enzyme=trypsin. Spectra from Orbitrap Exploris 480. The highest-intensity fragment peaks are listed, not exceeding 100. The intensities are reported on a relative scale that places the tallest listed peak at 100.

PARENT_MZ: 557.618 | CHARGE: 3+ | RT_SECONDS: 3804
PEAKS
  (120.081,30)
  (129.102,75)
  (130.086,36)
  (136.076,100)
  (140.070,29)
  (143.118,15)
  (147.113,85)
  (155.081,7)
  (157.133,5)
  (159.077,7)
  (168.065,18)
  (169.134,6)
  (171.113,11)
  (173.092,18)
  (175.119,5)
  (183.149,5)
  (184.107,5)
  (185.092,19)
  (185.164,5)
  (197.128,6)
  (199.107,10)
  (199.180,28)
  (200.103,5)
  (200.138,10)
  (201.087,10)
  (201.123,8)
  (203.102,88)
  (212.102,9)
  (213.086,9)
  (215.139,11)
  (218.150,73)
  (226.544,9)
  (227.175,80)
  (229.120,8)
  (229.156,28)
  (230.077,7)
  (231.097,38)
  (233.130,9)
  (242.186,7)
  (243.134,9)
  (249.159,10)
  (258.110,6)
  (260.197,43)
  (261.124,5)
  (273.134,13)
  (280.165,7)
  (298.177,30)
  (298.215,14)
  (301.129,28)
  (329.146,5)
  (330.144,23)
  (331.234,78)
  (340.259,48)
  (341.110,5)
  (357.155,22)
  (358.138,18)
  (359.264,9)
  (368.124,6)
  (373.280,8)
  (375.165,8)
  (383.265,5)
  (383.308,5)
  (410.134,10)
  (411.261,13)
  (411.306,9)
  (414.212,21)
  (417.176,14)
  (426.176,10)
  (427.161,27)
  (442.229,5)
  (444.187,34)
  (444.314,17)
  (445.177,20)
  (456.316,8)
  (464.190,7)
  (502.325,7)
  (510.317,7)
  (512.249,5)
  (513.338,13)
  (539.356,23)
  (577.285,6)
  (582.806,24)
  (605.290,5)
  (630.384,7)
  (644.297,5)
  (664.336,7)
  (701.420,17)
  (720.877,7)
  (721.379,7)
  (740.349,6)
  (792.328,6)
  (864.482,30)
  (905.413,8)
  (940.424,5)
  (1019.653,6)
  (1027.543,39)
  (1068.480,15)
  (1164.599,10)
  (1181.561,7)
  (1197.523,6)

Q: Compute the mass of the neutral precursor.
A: Take the m/z, subtract 1.00728, multiply what remains by 3, and you get 1669.832 Da.

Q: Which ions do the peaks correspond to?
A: 147.113 y1 +K, 260.197 y2 +I, 373.280 y3 +L, 502.325 y4 +E, 630.384 y5 +Q, 701.420 y6 +A, 864.482 y7 +Y, 1027.543 y8 +Y, 1164.599 y9 +H, 582.806 y9^2+, 664.336 y10^2+ +Y, 720.877 y11^2+ +L, 231.097 b2 +TE, 644.297 b5 +LYH, 129.102 y1-H2O, 130.086 y1-NH3, 242.186 y2-H2O, 213.086 b2-H2O, 203.102 a2, 329.146 internal-AQE, 414.212 internal-LYH, 442.229 internal-AQEL, 464.190 internal-YHY, 136.076 immonium Y, 721.379 y11^2+ 13C

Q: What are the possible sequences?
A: TELYHYYAQELIK [confident, 99%]

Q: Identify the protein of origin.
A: Glutamate--tRNA ligase (gltX, H9UAR2), residues 91 to 103.

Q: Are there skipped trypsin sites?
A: Zero missed sites.